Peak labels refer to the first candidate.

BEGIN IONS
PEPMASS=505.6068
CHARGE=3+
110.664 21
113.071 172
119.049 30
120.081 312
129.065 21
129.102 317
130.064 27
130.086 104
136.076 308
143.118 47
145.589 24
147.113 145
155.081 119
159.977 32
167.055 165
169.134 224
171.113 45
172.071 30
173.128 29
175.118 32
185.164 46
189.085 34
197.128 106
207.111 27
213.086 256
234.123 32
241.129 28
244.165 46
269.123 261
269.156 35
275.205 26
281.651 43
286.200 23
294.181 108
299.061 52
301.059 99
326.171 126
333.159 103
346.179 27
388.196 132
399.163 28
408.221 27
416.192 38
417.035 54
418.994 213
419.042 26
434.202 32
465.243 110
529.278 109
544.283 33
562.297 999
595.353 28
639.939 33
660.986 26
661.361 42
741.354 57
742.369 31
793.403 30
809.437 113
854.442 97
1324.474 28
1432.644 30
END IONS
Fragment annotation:
m/z 147.113: y(1) +K
m/z 294.181: y(2) +F
m/z 408.221: y(3) +N
m/z 465.243: y(4) +G
m/z 562.297: y(5) +P
m/z 281.651: y(5)++
m/z 661.361: y(6) +V
m/z 333.159: b(2) +[+57.0215]-M[+15.9949]K
m/z 529.278: b(4) +PV
m/z 741.354: b(6) +PD
m/z 854.442: b(7) +L
m/z 129.102: y(1)-H2O
m/z 130.086: y(1)-NH3
m/z 269.123: internal PGN
m/z 326.171: internal PDL
m/z 416.192: internal PGNF
m/z 120.081: imm. F
Peptide call: [+57.0215]-M[+15.9949]KPVPDLVPGNFK (confidence 55%); M[+15.9949]K[+57.0215]PVPDLVPGNFK (confidence 15%); anything else (confidence 30%)

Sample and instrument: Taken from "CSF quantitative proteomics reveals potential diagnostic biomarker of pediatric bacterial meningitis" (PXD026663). The material is from Homo sapiens. The sample: material: cerebrospinal fluid. The peptides result from digestion with trypsin. Recorded on Q Exactive. Processing: isotope clusters collapsed and converted to charge 1; other peaks left as measured.